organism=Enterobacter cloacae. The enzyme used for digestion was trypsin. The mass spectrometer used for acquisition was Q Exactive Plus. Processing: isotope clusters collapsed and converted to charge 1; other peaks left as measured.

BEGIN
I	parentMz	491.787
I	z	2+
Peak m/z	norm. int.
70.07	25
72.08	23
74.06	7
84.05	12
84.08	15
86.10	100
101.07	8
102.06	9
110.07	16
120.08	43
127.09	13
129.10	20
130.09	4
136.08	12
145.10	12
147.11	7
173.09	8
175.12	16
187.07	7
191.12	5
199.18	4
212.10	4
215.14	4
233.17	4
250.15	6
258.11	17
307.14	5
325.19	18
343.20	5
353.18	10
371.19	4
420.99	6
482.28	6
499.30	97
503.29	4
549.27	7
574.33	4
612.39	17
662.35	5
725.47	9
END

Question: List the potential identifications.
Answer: EGALIPLNR
ID confidence: firm
Competing matches: none in contention

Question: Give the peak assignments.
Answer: 70.07 Imm-P, 84.05 Imm-E-H2O, 86.10 Imm-L/I, 102.06 a1, 175.12 y1, 187.07 b2, 250.15 y4++, 258.11 b3, 325.19 internal-PLN, 343.20 a4, 353.18 b4-H2O, 371.19 b4, 482.28 y4-NH3, 499.30 y4, 612.39 y5, 725.47 y6